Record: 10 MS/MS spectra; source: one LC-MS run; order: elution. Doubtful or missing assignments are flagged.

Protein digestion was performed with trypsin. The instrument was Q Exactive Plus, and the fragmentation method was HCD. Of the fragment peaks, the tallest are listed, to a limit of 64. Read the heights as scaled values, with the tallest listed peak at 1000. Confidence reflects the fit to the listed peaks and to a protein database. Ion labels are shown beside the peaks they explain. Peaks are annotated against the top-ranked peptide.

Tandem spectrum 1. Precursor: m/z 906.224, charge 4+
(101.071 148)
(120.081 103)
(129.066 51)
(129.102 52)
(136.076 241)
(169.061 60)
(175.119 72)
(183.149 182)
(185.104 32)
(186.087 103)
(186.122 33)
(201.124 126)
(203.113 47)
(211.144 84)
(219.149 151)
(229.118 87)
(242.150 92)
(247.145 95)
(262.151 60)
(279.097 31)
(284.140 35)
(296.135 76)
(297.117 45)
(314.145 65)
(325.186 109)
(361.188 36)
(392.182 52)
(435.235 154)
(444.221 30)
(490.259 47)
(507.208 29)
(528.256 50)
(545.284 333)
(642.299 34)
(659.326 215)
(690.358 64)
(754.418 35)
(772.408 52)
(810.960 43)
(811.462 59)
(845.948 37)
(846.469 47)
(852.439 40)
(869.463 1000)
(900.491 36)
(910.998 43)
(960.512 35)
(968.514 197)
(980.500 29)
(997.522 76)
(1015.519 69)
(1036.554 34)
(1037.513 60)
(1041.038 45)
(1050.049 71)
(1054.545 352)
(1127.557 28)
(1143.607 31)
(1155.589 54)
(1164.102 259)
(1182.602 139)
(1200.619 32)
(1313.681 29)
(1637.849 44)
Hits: none found

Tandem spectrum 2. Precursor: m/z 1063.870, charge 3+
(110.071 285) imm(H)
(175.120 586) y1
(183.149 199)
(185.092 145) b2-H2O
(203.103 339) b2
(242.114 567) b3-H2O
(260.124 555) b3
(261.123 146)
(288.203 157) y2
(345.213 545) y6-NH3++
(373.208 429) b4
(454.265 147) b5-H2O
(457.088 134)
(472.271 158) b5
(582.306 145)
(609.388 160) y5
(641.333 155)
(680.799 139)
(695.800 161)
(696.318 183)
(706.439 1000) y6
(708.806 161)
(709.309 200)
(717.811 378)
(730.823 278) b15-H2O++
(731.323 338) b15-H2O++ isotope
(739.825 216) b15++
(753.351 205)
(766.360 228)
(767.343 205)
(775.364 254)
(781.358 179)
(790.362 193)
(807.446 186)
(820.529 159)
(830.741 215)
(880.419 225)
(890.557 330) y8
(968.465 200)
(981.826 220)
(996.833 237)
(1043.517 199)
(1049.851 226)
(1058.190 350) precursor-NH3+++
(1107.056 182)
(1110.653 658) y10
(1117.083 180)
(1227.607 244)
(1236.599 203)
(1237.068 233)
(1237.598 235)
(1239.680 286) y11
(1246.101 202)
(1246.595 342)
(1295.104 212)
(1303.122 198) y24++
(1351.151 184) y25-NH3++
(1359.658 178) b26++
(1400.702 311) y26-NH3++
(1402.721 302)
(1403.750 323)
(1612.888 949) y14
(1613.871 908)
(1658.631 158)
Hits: {"TTGIVLDSGDGVSHTVPIYEGYALPHAILR, carrying a calcium ion in place of two protons (+37.947 Da) at an undetermined site": "highly likely, 90%"}

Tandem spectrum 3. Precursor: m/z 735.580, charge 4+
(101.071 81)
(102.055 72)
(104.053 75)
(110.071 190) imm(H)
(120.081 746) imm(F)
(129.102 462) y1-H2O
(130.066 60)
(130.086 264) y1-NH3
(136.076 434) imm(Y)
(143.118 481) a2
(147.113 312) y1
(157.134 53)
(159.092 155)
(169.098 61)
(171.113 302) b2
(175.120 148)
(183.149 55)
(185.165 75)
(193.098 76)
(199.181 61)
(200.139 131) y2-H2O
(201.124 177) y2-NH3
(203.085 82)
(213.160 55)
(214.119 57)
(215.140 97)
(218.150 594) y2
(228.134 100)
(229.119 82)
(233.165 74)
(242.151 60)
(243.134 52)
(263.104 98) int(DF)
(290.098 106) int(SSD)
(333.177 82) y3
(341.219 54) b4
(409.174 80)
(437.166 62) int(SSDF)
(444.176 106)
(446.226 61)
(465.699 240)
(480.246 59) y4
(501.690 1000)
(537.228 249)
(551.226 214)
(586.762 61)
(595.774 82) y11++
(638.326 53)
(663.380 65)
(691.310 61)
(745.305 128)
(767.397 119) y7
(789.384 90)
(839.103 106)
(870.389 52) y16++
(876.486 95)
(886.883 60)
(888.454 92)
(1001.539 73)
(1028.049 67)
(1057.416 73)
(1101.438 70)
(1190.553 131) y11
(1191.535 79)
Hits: {"GILGYTEDDVVSSDFIGDNHSSIFDAK, carrying a potassium ion in place of a proton (+37.956 Da) at an undetermined site": "about even, 40%"}

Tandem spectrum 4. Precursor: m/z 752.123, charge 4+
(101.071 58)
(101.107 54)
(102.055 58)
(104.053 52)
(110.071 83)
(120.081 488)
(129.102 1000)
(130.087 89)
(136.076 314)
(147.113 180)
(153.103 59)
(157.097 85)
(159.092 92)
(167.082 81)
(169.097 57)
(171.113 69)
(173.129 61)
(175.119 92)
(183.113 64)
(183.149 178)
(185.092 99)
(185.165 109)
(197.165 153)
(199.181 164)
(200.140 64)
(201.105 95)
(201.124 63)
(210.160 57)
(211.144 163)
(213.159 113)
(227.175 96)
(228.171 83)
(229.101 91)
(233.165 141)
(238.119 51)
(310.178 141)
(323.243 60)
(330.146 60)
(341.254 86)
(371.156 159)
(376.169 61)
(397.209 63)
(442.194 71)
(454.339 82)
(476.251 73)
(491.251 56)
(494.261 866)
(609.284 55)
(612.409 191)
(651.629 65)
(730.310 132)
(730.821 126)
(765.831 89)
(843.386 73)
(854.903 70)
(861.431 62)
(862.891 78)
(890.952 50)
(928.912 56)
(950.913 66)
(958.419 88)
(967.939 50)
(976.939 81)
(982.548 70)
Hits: not identified

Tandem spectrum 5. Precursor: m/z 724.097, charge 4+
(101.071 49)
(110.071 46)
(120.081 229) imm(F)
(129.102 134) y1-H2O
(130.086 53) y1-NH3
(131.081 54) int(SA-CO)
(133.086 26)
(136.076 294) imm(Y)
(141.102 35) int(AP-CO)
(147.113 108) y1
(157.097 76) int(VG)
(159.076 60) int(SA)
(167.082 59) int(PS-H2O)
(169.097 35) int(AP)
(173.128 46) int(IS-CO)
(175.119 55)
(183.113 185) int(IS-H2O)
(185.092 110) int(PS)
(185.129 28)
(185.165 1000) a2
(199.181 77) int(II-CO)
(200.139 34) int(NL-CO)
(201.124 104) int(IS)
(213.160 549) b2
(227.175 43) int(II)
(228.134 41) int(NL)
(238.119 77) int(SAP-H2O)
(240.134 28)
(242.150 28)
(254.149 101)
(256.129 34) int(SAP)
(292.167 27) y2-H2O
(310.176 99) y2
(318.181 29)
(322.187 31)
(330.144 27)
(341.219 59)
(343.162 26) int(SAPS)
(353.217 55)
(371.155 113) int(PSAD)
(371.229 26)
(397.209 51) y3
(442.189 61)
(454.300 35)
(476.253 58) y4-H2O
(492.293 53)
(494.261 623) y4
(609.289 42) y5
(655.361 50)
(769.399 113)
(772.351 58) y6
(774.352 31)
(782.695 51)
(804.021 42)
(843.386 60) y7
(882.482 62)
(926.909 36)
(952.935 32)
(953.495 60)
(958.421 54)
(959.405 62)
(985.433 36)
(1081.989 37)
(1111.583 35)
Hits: {"VIISAPSADAPM[+15.9949]FVVGVNLDAYDPSYK + a calcium ion in place of two protons (+37.947 Da) (site open)": "less likely, 35%"}

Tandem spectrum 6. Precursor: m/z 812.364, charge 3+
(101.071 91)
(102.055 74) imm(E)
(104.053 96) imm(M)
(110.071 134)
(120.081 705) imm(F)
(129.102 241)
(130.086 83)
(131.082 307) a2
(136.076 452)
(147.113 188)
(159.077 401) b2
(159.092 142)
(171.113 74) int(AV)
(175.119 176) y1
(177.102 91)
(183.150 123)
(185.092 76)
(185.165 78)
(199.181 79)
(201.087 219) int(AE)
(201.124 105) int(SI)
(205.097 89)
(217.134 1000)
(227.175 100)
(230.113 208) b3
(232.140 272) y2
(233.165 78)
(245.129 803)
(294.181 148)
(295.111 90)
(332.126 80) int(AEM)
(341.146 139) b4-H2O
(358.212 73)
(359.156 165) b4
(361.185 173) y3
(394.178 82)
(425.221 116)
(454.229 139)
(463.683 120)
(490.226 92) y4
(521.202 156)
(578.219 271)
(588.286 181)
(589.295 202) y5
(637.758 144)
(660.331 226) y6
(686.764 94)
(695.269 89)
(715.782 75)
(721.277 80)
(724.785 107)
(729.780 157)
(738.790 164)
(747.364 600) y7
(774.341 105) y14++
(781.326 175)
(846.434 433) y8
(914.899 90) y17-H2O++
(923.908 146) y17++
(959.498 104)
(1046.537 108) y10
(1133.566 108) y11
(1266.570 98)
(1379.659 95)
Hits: {"SAAEMVLADDNFSSIVSAVEEGR + a calcium ion in place of two protons (+37.947 Da) (site open)": "highly likely, 90%"}

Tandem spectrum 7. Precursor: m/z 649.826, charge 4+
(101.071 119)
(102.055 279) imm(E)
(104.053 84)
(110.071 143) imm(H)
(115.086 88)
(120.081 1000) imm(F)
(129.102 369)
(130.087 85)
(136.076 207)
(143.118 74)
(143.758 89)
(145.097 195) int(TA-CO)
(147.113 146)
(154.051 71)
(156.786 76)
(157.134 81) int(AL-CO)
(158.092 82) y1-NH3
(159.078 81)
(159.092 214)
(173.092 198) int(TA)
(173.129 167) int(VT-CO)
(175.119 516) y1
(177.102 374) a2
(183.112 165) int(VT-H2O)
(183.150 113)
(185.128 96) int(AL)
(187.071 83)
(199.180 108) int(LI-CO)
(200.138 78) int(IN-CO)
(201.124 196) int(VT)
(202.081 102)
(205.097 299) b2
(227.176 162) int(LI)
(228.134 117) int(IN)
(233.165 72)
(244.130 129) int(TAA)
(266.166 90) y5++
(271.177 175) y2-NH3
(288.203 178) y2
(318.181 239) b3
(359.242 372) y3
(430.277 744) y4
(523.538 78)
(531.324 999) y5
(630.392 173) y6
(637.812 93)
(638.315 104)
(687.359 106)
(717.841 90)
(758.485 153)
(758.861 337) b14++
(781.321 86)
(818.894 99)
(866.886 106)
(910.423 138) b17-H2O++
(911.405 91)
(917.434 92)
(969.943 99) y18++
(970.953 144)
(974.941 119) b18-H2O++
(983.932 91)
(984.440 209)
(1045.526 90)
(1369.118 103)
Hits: {"GFLINLIDSPGHVDFSSEVTAALR with a potassium ion in place of a proton (+37.956 Da); the site is not settled": "about even, 40%"}

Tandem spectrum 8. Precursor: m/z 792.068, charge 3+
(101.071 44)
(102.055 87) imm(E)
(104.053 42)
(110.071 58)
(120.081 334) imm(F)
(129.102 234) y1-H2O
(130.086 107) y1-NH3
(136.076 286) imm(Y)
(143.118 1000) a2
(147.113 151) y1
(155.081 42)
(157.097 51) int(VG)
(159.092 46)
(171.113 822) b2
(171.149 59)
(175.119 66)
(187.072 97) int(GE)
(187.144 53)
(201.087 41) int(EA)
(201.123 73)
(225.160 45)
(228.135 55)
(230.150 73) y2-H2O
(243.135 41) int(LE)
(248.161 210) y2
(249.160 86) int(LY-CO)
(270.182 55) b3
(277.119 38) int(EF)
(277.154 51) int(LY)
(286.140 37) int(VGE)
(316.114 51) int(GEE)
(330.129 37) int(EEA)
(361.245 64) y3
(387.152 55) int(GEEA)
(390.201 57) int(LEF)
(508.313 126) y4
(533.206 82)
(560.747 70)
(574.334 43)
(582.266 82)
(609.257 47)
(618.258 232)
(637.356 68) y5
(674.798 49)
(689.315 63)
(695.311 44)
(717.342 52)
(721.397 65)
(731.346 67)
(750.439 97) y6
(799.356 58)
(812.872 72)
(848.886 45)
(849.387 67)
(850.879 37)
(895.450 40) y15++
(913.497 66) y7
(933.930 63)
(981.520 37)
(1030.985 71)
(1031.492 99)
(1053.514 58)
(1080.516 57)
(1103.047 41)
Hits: {"AVVGEEALTPDDLLYLEFLTK with a calcium ion in place of two protons (+37.947 Da) (unlocalised)": "highly likely, 90%"}

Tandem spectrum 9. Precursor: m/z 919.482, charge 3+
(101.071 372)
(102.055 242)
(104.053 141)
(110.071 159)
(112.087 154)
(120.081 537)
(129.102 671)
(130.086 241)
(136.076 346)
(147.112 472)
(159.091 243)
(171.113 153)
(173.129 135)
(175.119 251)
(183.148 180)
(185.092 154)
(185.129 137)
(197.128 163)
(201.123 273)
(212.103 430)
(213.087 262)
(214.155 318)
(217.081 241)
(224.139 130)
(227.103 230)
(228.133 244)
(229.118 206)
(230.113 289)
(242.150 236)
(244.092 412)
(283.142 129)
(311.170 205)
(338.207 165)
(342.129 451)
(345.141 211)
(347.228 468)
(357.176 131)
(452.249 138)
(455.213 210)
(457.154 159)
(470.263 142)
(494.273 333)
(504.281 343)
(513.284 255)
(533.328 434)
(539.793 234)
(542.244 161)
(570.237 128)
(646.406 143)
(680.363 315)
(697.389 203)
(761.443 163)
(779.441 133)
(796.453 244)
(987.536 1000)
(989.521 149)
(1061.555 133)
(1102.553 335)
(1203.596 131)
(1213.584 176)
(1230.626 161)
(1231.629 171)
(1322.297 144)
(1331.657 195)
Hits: unassigned

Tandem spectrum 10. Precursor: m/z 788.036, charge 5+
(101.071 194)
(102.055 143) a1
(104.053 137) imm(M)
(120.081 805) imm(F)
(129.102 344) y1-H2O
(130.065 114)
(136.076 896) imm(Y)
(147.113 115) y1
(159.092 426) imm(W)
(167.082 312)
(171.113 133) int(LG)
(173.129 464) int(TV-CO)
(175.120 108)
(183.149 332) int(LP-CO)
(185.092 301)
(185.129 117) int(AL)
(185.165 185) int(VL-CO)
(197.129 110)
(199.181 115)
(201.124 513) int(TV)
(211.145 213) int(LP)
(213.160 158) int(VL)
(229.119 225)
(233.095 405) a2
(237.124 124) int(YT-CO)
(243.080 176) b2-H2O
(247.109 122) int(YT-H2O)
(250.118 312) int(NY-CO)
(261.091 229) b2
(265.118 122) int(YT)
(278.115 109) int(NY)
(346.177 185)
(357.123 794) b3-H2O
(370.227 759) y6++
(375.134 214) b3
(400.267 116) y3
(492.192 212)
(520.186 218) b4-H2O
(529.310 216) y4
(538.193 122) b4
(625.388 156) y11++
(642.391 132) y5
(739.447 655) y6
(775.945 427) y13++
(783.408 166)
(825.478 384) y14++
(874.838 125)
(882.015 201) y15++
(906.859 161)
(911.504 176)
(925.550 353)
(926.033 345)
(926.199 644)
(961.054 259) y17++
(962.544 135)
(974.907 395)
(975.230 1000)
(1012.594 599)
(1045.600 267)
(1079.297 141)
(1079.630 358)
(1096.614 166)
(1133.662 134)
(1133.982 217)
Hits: {"EMNYYTVLFGVSRALGVLASLVWDRALGLPIERPK selected as M+2": "highly likely, 90%"}
Modified residues: none
Monoisotopic mass: 3933.1339 Da
Explained intensity: 61%
Stretches of unproven order: E1-M2, Y5-L18, A19-S20, W23-D24, R25-L29, R33-P34